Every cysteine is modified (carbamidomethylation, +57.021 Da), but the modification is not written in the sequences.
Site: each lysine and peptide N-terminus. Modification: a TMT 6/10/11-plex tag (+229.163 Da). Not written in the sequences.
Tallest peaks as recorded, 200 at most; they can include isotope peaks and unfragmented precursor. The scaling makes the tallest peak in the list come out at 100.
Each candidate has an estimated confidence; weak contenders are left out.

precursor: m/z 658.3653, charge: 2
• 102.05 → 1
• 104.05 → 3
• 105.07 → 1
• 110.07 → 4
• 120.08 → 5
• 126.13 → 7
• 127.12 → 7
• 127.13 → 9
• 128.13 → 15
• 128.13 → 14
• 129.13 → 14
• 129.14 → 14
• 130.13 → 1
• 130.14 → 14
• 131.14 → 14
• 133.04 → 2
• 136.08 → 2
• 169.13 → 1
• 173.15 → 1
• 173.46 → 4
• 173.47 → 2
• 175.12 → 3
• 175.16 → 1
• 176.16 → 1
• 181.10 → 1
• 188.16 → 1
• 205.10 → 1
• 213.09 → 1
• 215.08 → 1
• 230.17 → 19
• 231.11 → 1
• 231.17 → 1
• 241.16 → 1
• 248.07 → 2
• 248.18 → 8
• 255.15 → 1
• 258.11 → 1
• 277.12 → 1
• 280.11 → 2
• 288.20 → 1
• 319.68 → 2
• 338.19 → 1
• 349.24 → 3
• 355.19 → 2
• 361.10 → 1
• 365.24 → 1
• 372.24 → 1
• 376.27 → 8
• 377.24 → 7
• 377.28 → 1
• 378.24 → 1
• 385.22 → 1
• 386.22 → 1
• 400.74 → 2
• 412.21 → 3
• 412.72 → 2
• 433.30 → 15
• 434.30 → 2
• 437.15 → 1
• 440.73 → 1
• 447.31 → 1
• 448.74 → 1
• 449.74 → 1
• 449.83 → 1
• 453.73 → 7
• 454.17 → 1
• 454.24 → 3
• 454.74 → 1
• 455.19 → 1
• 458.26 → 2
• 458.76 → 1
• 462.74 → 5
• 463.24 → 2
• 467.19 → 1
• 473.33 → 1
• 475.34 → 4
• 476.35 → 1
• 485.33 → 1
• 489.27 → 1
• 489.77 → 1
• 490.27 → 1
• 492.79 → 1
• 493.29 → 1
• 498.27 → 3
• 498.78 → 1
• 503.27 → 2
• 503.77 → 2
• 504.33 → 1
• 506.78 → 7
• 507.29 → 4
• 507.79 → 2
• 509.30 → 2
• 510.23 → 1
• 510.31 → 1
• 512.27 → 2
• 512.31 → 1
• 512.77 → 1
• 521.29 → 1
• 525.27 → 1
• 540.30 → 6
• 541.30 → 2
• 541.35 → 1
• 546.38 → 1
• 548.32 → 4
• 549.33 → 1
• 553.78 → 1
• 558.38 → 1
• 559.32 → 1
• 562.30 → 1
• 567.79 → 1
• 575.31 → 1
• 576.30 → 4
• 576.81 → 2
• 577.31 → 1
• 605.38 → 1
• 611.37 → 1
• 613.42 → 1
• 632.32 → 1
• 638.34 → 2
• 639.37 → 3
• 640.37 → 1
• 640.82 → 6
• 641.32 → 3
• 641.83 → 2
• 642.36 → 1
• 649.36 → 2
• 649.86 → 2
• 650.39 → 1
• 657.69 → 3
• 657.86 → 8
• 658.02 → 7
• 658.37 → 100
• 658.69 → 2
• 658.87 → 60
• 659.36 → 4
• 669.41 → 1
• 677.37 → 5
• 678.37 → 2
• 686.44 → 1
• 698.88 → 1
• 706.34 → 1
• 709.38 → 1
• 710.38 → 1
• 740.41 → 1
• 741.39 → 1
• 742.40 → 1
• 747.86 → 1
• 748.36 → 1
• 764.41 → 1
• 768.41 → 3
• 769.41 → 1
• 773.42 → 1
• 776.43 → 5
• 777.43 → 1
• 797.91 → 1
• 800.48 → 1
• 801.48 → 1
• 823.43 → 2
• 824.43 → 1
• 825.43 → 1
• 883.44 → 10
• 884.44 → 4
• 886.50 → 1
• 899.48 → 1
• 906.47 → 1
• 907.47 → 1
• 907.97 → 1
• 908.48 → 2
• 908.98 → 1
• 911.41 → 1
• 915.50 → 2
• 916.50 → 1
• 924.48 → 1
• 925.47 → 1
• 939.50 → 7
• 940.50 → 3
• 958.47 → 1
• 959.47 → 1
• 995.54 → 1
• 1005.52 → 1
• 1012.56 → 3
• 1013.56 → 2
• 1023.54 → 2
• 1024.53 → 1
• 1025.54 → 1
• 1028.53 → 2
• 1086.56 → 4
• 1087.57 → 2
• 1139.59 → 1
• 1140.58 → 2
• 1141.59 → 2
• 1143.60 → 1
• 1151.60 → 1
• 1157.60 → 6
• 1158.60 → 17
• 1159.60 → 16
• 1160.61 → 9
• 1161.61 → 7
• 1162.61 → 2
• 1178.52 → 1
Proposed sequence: FYVQ[Deamidated]DGK (99%)
Modifications: deamidation on Q4
Precursor mass error: -4.9 ppm
Explained intensity: 56%
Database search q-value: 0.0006
From protein: Glucanase (CTHT_0031000, G0S477)
Position in protein: 325-331
Measured neutral mass: 1314.716 Da
Peak annotations:
376.27,y(1)
433.30,y(2)
548.32,y(3)
677.37,y(4)
776.43,y(5)
939.50,y(6)
377.24,b(1)
540.30,b(2)
639.37,b(3)
768.41,b(4)
883.44,b(5)
349.24,a(1)
512.31,a(2)
611.37,a(3)
740.41,a(4)
649.36,precursor-H2O++
658.37,precursor++
120.08,Imm-F
136.08,Imm-Y
230.17,cleaved tag
126.13,reporter ion
127.12,reporter ion
127.13,reporter ion
128.13,reporter ion
128.13,reporter ion
129.13,reporter ion
129.14,reporter ion
130.13,reporter ion
130.14,reporter ion
131.14,reporter ion
231.17,cleaved tag isotope
377.28,y(1) isotope
378.24,b(1) isotope
434.30,y(2) isotope
541.30,b(2) isotope
549.33,y(3) isotope
649.86,precursor-H2O++ isotope
658.87,precursor++ isotope
678.37,y(4) isotope
769.41,b(4) isotope
777.43,y(5) isotope
884.44,b(5) isotope
940.50,y(6) isotope

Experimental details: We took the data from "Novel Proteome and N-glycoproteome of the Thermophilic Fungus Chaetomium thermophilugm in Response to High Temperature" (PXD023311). The sample originates from Thermochaetoides thermophila. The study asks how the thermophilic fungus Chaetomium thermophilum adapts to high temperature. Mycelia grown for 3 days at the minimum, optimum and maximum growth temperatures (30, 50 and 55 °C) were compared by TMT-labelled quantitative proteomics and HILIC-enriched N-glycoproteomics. Recorded for this sample: strain: CGMCC 3.17990; material: mycelium; medium: CCM medium; time: 3 days growth; temperature: 30, 50 and 55 °C mixed in one TMT set; fraction: 14. The protease here was trypsin. The fragmentation method was HCD, and the measurements were made on Q Exactive Plus.